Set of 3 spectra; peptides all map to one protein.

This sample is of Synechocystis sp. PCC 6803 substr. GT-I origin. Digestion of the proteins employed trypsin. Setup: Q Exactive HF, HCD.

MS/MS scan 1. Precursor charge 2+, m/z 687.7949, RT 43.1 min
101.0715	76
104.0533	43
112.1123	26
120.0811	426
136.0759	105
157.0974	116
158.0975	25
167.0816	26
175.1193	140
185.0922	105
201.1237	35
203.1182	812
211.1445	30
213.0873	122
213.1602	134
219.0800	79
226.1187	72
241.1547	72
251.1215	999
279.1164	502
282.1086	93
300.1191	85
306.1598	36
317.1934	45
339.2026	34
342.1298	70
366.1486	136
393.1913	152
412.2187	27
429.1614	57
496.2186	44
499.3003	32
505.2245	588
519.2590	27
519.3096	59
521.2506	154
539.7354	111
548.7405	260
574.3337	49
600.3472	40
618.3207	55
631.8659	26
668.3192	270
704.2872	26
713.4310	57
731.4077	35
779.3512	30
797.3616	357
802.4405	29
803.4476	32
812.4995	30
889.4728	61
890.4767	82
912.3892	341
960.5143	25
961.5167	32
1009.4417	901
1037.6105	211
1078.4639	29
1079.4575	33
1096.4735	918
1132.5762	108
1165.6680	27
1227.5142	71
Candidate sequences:
1) FMSPDEFQSMR (very high, 99%)
Fragment annotation:
immonium Q 101.07
immonium M 104.05
immonium F 120.08
int. SP-CO 157.10
int. SP-H2O 167.08
y1 175.12
int. SP 185.09
int. PD 213.09
int. MS 219.08
a2 251.12
b2 279.12
int. SPD-H2O 282.11
int. SPD 300.12
y2 306.16
int. PDE 342.13
b3 366.15
y3 393.19
int. SPDE 429.16
y8-H2O^2+ 496.22
y8^2+ 505.22
y4 521.25
y9-H2O^2+ 539.74
y9^2+ 548.74
y5 668.32
int. PDEFQS 704.29
y6-H2O 779.35
y6 797.36
y7 912.39
y8 1009.44
y9-H2O 1078.46
y9 1096.47
y10 1227.51

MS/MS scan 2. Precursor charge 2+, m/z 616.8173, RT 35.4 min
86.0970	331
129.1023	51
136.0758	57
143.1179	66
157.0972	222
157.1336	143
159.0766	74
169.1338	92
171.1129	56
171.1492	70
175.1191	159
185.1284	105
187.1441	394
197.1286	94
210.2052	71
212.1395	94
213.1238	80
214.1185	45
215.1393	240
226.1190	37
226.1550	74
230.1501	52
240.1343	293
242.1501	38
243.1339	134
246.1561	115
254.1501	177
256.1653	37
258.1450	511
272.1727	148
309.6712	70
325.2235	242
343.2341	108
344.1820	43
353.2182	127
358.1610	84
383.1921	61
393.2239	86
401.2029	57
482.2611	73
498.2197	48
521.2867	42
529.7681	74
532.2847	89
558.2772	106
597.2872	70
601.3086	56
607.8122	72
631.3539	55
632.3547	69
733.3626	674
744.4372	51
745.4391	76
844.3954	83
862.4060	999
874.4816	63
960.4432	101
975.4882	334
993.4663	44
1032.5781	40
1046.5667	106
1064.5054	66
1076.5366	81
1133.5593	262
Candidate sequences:
1) VGTLEDPQFAR (very high, 99%)
Fragment annotation:
immonium L/I 86.10
a2 129.10
b2 157.10
int. GT 159.08
y1 175.12
int. TL-CO 187.14
int. TL-H2O 197.13
int. TL 215.14
int. PQ 226.12
a3 230.15
b3-H2O 240.13
int. LE 243.13
y2 246.16
b3 258.15
y5^2+ 309.67
int. TLE 344.18
b4-H2O 353.22
int. LED 358.16
y3 393.22
int. GTLE 401.20
b5-H2O 482.26
y4 521.29
y9-H2O^2+ 529.77
y10-H2O^2+ 558.28
b6-H2O 597.29
y5-NH3 601.31
prec-H2O^2+ 607.81
y6 733.36
y7-H2O 844.40
y7 862.41
y8 975.49
y9 1076.54
y10 1133.56

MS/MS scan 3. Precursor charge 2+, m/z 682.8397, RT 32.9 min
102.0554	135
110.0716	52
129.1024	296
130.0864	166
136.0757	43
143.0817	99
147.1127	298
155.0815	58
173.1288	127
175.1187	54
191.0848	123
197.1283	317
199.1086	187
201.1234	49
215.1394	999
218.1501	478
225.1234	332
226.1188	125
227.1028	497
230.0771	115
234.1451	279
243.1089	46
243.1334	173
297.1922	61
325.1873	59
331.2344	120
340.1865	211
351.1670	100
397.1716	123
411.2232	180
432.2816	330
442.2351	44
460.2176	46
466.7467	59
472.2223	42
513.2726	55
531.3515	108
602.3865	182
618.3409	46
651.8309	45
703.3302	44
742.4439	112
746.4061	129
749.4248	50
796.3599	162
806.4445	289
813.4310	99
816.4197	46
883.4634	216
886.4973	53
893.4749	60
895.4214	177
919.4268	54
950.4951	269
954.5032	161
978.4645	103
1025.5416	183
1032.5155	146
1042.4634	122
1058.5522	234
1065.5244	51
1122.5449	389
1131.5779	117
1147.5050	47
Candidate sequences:
1) ELGDGSGM(+15.99)AVTIAK (very high, 99%)
Fragment annotation:
a1 102.06
y1-H2O 129.10
y1-NH3 130.09
y1 147.11
y2-NH3 201.12
a2 215.14
y2 218.15
b2-H2O 225.12
int. GDG 230.08
b2 243.13
y3 331.23
b4-H2O 397.17
y4 432.28
y10-H2O^2+ 466.75
y5 531.35
y6 602.39
y8-CH4SO 742.44
y7 749.42
y8 806.44
y10-CH4SO 886.50
y9 893.47
y10 950.50
y12-CH4SO 1058.55
y11 1065.52
y12 1122.54

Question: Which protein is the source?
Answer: Carboxyl-terminal-processing protease (prc, P73458).

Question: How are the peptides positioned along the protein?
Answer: FMSPDEFQSMR (101-111), ELGDGSGMAVTIAK (348-361), VGTLEDPQFAR (398-408).

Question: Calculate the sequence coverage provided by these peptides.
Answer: 9% of the sequence (36 out of 423 residues).